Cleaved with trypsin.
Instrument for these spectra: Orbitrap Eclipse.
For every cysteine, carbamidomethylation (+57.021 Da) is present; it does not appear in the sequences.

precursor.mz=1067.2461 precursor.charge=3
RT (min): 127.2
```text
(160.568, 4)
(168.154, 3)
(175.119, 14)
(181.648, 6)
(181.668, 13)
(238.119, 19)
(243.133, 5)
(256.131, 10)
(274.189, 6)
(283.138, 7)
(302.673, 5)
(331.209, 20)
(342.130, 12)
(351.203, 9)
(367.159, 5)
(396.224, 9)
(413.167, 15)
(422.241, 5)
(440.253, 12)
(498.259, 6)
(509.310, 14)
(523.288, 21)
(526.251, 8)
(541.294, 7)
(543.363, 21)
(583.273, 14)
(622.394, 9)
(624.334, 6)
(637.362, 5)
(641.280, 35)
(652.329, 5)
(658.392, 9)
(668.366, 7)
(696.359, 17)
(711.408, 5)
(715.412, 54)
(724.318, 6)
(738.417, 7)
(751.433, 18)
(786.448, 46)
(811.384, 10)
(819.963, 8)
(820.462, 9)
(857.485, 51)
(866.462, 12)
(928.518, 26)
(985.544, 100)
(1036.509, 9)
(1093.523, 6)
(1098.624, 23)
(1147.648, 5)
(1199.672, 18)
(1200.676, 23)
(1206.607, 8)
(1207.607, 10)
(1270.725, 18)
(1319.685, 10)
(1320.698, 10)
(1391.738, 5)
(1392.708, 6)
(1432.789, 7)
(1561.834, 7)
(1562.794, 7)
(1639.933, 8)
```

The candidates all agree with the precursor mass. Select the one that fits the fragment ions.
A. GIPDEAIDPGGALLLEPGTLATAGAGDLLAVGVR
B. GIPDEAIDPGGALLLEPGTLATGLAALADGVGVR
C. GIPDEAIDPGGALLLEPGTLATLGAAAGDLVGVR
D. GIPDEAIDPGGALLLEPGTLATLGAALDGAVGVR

C. Matched b and y ions per candidate: 15 for A, 18 for B, 22 for C and 19 for D.

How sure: very high
Annotated peaks: y1+ 175.119 | y2+ 274.189 | y3+ 331.209 | y5+ 543.363 | y6+ 658.392 | y7+ 715.412 | y8+ 786.448 | y9+ 857.485 | y10+ 928.518 | y11+ 985.544 | y12+ 1098.624 | y13+ 1199.672 | y14+ 1270.725 | y18++ 819.963 | b6+ 583.273 | b7+ 696.359 | b8+ 811.384 | b12+ 1093.523 | b13+ 1206.607 | b14+ 1319.685 | b15+ 1432.789 | b16+ 1561.834 | y12-NH3++ 541.294 | a7+ 668.366 | PGT-H2O internal 238.119 | LE internal 243.133 | PGT internal 256.131 | PGGA internal 283.138 | PDE internal 342.130 | PGGAL internal 396.224 | PDEA internal 413.167 | PGTLA internal 440.253 | PGGALL internal 509.310 | PDEAI internal 526.251 | PDEAID internal 641.280 | y18++ M+1 820.462 | y13+ M+1 1200.676 | b13+ M+1 1207.607 | b14+ M+1 1320.698